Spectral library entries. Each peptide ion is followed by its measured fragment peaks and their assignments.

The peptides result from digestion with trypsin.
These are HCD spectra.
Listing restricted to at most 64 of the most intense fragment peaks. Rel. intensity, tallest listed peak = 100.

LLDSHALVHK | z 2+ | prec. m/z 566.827
86.097,"100" = imm. L/I
110.072,"67" = imm. H
252.110,"43"
104.053,"40"
883.435,"39"
770.349,"39"
199.181,"35" = a2+
84.081,"29" = imm. K-NH3
129.103,"29" = y1-H2O+
235.083,"26"
147.113,"25" = y1+
907.434,"21"
149.074,"20"
159.113,"20"
872.473,"18"
175.119,"17"
906.478,"16" = y8+
183.150,"15"
641.310,"15"
130.087,"15" = y1-NH3+
101.072,"15"
136.076,"14"
284.172,"14" = y2+
446.265,"14"
558.775,"14"
84.045,"13"
735.355,"13"
183.114,"13"
647.357,"12"
510.288,"12" = y9++
365.194,"11"
380.212,"11"
662.333,"10"
182.129,"10"
778.386,"10"
550.746,"9"
266.161,"9" = y2-H2O+
227.176,"9" = b2+
541.741,"8"
524.246,"8"
243.081,"8"
411.163,"8" = DSHA internal
379.209,"8"
155.081,"8"
215.139,"8"
157.134,"8"
849.481,"8" = b8+
637.328,"7" = b6+
102.056,"7"
185.129,"7"
187.144,"7"
623.313,"7"
301.151,"7"
234.146,"7"
948.471,"7"
187.108,"7"
260.106,"7"
87.056,"7"
421.255,"7" = HALV internal
258.145,"6"
120.081,"6"
515.744,"6"
143.118,"6"
396.230,"6" = y7++
Match probability: 99%

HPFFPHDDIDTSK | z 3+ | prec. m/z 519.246
110.072,"100" = imm. H
245.129,"27" = PF internal
217.134,"21" = PF-CO internal
235.119,"19" = b2+
129.103,"16" = y1-H2O+
120.081,"15" = imm. F
1027.472,"15" = y9+
147.113,"14" = y1+
488.210,"14" = b8-H2O++
299.063,"12"
364.177,"12" = b3-H2O+
793.361,"12" = y7+
465.713,"11" = y8++
130.087,"10" = y1-NH3+
514.239,"10" = y9++
335.194,"10" = y3+
234.146,"9" = y2+
494.237,"9"
529.259,"8" = b4+
693.285,"8" = PHDDID internal
497.215,"7" = b8++
465.174,"7" = PHDD internal
392.197,"6" = PFF internal
930.419,"6" = y8+
563.306,"6" = y5+
450.220,"6" = y4+
678.332,"5" = y6+
201.124,"5"
664.339,"5"
626.308,"5" = b5+
175.119,"5"
382.187,"4" = b3+
511.246,"4" = b4-H2O+
611.272,"4" = b10++
138.067,"4"
136.076,"4"
602.265,"4" = b10-H2O++
596.232,"4"
709.828,"4" = y12++
751.373,"3"
207.126,"3" = a2+
578.259,"3" = PHDDI internal
216.136,"3" = y2-H2O+
710.340,"3"
856.374,"3"
513.247,"3" = precursor-H2O+++
542.745,"3"
447.276,"3"
530.758,"3"
197.130,"3"
1084.488,"3"
430.699,"3" = b7-H2O++
166.062,"3"
368.123,"3" = HDD internal
253.095,"3" = HD internal
167.057,"3"
350.149,"3" = PHD internal
428.687,"3"
359.189,"2"
587.779,"2" = y10++
267.151,"2"
260.199,"2"
539.764,"2"
840.361,"2"
Match probability: 99%

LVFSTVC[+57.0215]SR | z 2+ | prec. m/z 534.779
86.097,"100" = imm. L/I
120.081,"80" = imm. F
185.165,"53" = a2+
110.072,"42"
104.053,"40"
856.398,"35" = y7+
703.341,"26"
213.160,"21" = b2+
709.332,"20" = y6+
175.119,"19" = y1+
146.064,"16"
207.113,"16" = FS-CO internal
232.141,"16"
588.313,"15"
191.085,"14"
850.410,"14"
486.766,"14"
157.134,"13"
626.300,"13"
361.184,"13"
875.474,"13"
766.375,"12"
937.443,"11"
219.079,"11"
177.102,"10"
767.369,"10"
474.267,"10"
201.123,"8" = TV internal
622.300,"8" = y5+
702.349,"8"
84.045,"8"
205.098,"8"
725.371,"8"
555.263,"7"
239.095,"7"
101.072,"7"
299.061,"7"
849.417,"7"
225.098,"6"
136.076,"6"
74.061,"6" = imm. T
129.102,"6"
657.427,"6"
173.128,"6" = TV-CO internal
521.250,"6" = y4+
739.455,"6"
167.056,"6"
201.069,"5"
235.108,"5" = FS internal
185.129,"5"
225.043,"5"
438.238,"5"
102.056,"5"
84.081,"5"
422.181,"5" = y3+
217.098,"5" = FS-H2O internal
147.113,"4"
158.093,"4" = y1-NH3+
348.137,"4"
748.357,"4"
580.311,"4"
278.136,"4"
936.444,"4"
374.240,"4"
Match probability: 99%

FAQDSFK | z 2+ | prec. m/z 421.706
120.081,"100" = imm. F
191.118,"19" = a2+
173.092,"15"
695.336,"13" = y6+
147.113,"12" = y1+
309.131,"10"
86.097,"10"
102.056,"9"
129.103,"8" = y1-H2O+
189.087,"7"
217.082,"7"
607.273,"7" = y5-NH3+
381.213,"7" = y3+
155.082,"7"
624.299,"6" = y5+
70.066,"6"
110.072,"6"
291.120,"6"
201.087,"6"
642.383,"6"
101.072,"5" = imm. Q
130.087,"5" = y1-NH3+
195.088,"5"
84.082,"5" = imm. K-NH3
219.113,"5" = b2+
496.237,"5" = y4+
84.045,"5" = imm. Q-NH3
527.357,"5"
260.197,"4"
394.220,"4"
294.182,"4" = y2+
606.288,"3" = y5-H2O+
626.425,"3"
270.109,"3"
175.119,"3"
60.045,"3" = imm. S
72.082,"2"
296.196,"2"
171.077,"2"
278.197,"2"
268.165,"2"
197.128,"2"
355.196,"2"
200.104,"2" = AQ internal
555.388,"2"
383.192,"2"
244.094,"2" = QD internal
154.050,"2"
313.114,"1"
126.055,"1"
359.268,"1"
470.335,"1"
207.113,"1"
771.424,"1"
402.163,"1" = AQDS internal
367.235,"1"
169.134,"1"
315.130,"1" = AQD internal
89.072,"1"
618.323,"1"
460.184,"1"
Match probability: 99%